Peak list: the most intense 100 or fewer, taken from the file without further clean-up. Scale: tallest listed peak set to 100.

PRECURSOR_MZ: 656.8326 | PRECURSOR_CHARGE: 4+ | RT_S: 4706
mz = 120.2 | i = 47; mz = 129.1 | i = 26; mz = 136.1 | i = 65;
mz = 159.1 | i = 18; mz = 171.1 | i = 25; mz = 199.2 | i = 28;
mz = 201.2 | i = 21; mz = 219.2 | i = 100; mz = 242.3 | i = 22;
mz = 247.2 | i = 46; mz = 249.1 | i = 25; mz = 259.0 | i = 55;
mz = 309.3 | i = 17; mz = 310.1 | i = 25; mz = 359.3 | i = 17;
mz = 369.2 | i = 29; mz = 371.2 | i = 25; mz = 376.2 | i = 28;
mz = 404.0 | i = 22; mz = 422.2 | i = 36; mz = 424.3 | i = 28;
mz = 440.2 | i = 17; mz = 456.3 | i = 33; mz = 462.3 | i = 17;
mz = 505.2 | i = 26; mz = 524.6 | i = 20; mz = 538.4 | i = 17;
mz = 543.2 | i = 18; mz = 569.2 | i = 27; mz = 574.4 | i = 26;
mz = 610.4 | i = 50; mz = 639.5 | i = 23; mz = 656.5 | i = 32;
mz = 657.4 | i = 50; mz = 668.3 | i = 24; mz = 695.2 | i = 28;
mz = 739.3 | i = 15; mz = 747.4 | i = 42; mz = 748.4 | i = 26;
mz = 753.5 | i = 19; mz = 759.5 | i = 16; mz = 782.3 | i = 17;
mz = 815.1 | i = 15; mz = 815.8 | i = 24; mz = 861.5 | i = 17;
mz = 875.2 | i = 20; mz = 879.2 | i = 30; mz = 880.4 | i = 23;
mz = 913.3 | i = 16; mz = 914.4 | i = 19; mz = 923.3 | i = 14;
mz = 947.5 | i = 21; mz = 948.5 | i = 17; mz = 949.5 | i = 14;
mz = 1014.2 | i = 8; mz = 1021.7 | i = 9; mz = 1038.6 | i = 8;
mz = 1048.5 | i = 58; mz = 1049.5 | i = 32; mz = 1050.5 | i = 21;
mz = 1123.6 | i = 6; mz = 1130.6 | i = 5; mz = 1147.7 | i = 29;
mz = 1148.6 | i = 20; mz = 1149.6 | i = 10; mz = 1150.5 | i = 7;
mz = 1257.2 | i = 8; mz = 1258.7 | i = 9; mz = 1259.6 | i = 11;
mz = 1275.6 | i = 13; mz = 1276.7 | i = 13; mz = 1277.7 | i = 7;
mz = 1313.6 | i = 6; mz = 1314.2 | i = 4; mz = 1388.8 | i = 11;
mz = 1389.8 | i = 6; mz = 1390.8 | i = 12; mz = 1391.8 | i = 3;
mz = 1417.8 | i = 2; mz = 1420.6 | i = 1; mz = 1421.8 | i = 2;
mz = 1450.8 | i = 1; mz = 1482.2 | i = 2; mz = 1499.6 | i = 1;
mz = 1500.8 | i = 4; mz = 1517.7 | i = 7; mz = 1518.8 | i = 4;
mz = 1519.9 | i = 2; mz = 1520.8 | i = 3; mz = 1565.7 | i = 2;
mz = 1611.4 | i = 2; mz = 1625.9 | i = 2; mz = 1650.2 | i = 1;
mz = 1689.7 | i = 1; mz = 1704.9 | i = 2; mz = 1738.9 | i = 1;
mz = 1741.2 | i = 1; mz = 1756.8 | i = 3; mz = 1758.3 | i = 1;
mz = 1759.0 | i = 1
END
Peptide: FVEEYIPTQEIQVTSIHWNYK - 99%
Modified residues: none; Molecular formula: C123H178N28O36; Calculated mass: 2623.2959 Da; Precursor mass error: +2.1 ppm; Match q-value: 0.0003; Protein match: Rab-like protein 6 (Rabl6, Q5U3K5); Protein positions: 68-88
Marked peaks:
  120.2 immonium F
  129.1 y1-H2O
  136.1 immonium Y
  159.1 immonium W
  219.2 a2
  247.2 b2
  310.1 y2
  376.2 b3
  424.3 y3
  505.2 b4
  574.4 y9++
  610.4 y4
  668.3 b5
  695.2 y11++
  739.3 b12++
  747.4 y5
  748.4 y5 isotope
  759.5 y12++
  947.5 y7
  1048.5 y8
  1049.5 y8 isotope
  1130.6 y9-NH3
  1147.7 y9
  1148.6 y9 isotope
  1258.7 y10-NH3
  1275.6 y10
  1276.7 y10 isotope
  1388.8 y11
  1389.8 y11 isotope
  1500.8 y12-NH3

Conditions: In terms of species, the sample is from Mus musculus. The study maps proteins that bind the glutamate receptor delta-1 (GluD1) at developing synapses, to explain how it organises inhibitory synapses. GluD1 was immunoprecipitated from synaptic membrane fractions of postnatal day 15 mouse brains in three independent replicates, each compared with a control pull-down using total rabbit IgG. Conditions of this sample: strain: Swiss; material: brain synaptic membrane fraction; time: postnatal day 15; extract: immunoprecipitation, on-bead tryptic digest. Cleavage enzyme: trypsin. The instrument was Orbitrap Fusion Lumos, and the fragmentation method was HCD. Low-resolution MS/MS; allow 0.5 m/z on fragment masses.